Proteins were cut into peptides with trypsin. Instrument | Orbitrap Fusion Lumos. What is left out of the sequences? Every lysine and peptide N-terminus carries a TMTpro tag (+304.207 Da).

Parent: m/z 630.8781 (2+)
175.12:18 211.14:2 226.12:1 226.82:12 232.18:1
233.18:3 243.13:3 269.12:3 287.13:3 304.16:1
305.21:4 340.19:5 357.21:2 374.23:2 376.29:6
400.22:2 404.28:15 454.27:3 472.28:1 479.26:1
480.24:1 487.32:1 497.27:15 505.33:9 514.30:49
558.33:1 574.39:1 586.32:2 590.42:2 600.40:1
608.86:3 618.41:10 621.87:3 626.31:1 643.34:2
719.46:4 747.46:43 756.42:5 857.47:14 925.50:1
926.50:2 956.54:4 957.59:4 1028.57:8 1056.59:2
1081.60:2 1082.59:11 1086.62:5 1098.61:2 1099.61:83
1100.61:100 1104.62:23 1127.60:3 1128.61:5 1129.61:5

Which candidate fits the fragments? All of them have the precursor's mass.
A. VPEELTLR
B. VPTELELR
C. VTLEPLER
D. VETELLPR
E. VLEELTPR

Which one? C, VTLEPLER. Counting the matched b and y ions gives 4 for A, 4 for B, 11 for C, 4 for D and 4 for E.

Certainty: 0.99
Assignments: 175.12: y1, 304.16: y2, 514.30: y4, 643.34: y5, 756.42: y6, 857.47: y7, 404.28: b1, 505.33: b2, 618.41: b3, 747.46: b4, 957.59: b6, 287.13: y2-NH3, 400.22: y3-NH3, 497.27: y4-NH3, 626.31: y5-NH3, 487.32: b2-H2O, 600.40: b3-H2O, 376.29: a1, 590.42: a3, 719.46: a4, 621.87: precursor-H2O(2+), 211.14: internal-PL, 243.13: internal-LE, 340.19: internal-LEP, 305.21: tag ion